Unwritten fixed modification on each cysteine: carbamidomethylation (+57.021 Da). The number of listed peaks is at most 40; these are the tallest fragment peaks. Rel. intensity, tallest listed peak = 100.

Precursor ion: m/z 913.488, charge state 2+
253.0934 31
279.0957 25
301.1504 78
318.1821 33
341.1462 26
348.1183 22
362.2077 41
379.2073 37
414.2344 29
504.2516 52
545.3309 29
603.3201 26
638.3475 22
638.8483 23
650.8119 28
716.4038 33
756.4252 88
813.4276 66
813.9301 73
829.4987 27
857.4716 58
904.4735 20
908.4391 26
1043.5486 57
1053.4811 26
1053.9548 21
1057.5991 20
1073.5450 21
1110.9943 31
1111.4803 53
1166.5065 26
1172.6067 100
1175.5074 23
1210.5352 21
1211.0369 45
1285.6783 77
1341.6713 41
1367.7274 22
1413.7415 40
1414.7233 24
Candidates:
1. VTPQDIDEVILVGGQSR (highly likely)
Modifications: none | Elemental formula: C78H132N22O28 | Share of listed intensity explained: 21% | Bonds covered: 5 of 16
Assigned peaks:
  341.1462 PQD internal
  504.2516 y5
  603.3201 y6
  716.4038 y7
  813.4276 y15²⁺
  813.9301 y15²⁺+i
  904.4735 p-H2O²⁺
  1057.5991 y10
Apparently also in the isolation window: SVNIQLEWTPNPSTLK, 2+, precursor 913.99. Ions: b3 301.1504, b4 414.2344, y5 545.3309, y7 756.4252, y8 857.4716, y9 1043.5486, y11 1285.6783, y12 1413.7415

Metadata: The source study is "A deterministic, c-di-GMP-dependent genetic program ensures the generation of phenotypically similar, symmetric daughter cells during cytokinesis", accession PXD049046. The biological source of the sample is Myxococcus xanthus. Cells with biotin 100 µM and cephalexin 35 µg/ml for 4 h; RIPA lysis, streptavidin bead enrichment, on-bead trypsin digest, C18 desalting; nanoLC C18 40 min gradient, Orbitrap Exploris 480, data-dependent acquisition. Recorded for this sample: material: cells; treatment: biotin 100 µM and cephalexin 35 µg/ml; time: 4 h; medium: 1% CTT liquid medium; extract: streptavidin enrichment of biotinylated proteins, on-bead tryptic digest. The digesting enzyme was trypsin. Instrument used: Orbitrap Exploris 480. Fragmentation used: HCD.